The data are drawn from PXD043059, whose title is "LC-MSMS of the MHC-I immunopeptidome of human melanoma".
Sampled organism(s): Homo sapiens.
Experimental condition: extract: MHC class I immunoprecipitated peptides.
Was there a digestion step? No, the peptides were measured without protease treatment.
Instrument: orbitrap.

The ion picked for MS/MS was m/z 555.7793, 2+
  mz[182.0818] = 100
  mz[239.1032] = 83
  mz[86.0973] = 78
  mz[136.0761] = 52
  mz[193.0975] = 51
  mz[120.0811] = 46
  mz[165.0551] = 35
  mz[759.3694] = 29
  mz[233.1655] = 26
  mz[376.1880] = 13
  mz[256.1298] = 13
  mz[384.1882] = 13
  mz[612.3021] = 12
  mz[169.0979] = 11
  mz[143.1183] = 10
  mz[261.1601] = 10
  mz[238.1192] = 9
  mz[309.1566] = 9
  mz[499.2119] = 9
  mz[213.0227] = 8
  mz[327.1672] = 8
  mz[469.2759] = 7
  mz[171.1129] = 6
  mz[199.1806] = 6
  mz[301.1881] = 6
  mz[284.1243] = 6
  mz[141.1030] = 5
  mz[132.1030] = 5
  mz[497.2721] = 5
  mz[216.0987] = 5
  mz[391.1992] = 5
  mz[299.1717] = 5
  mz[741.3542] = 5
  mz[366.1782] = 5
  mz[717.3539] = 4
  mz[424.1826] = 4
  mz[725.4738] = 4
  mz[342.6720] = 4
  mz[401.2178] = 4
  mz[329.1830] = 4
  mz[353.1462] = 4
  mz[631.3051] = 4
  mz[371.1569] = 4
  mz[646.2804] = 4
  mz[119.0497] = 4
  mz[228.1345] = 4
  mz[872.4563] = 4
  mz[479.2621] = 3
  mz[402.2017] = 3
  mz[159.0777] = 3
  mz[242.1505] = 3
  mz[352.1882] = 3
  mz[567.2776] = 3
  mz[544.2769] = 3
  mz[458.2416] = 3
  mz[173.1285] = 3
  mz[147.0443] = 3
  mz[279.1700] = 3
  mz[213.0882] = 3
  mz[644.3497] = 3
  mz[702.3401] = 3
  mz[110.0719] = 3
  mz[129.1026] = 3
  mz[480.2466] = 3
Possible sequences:
#1 FLDPASAGIGY (very strong, 99%)
Elemental formula: C52H75N11O16
Error: +4.2 ppm
Share of listed intensity explained: 74%
Bonds covered: 8 of 10
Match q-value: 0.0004
From protein: Rho GTPase-activating protein 35 (ARHGAP35, Q9NRY4)
Residues: 732-742
Taxon: Homo sapiens
Precursor neutral mass: 1109.544 Da
Residues whose order the peaks leave open: F1-L2, P4-A5
Marked peaks:
  mz[182.0818] = 100 y1
  mz[239.1032] = 83 y2
  mz[86.0973] = 78 L/I immonium
  mz[136.0761] = 52 Y immonium
  mz[193.0975] = 51 n/a
  mz[120.0811] = 46 F immonium
  mz[165.0551] = 35 n/a
  mz[759.3694] = 29 b8
  mz[233.1655] = 26 a2
  mz[376.1880] = 13 b3
  mz[256.1298] = 13 internal PAS
  mz[384.1882] = 13 internal PASAG
  mz[612.3021] = 12 n/a
  mz[169.0979] = 11 internal PA
  mz[143.1183] = 10 internal GI-CO
  mz[261.1601] = 10 b2
  mz[238.1192] = 9 internal PAS-H2O
  mz[309.1566] = 9 n/a
  mz[499.2119] = 9 n/a
  mz[213.0227] = 8 n/a
  mz[327.1672] = 8 internal PASA
  mz[469.2759] = 7 n/a
  mz[171.1129] = 6 internal GI
  mz[199.1806] = 6 n/a
  mz[301.1881] = 6 n/a
  mz[284.1243] = 6 internal DPA
  mz[141.1030] = 5 internal PA-CO
  mz[132.1030] = 5 n/a
  mz[497.2721] = 5 internal PASAGI
  mz[216.0987] = 5 internal SAG
  mz[391.1992] = 5 y4-H2O
  mz[299.1717] = 5 internal AGIG
  mz[741.3542] = 5 b8-H2O
  mz[366.1782] = 5 n/a
  mz[717.3539] = 4 y8-H2O
  mz[424.1826] = 4 n/a
  mz[725.4738] = 4 n/a
  mz[342.6720] = 4 n/a
  mz[401.2178] = 4 n/a
  mz[329.1830] = 4 internal SAGI
  mz[353.1462] = 4 n/a
  mz[631.3051] = 4 b6
  mz[371.1569] = 4 internal DPAS
  mz[646.2804] = 4 n/a
  mz[119.0497] = 4 n/a
  mz[228.1345] = 4 internal GIG
  mz[872.4563] = 4 b9
  mz[479.2621] = 3 n/a
  mz[402.2017] = 3 n/a
  mz[159.0777] = 3 internal AS
  mz[242.1505] = 3 internal AGI
  mz[352.1882] = 3 y3
  mz[567.2776] = 3 y6
  mz[544.2769] = 3 b5
  mz[458.2416] = 3 n/a
  mz[173.1285] = 3 n/a
  mz[147.0443] = 3 n/a
  mz[279.1700] = 3 n/a
  mz[213.0882] = 3 internal DP
  mz[644.3497] = 3 n/a
  mz[702.3401] = 3 b7
  mz[110.0719] = 3 n/a
  mz[129.1026] = 3 n/a
  mz[480.2466] = 3 y5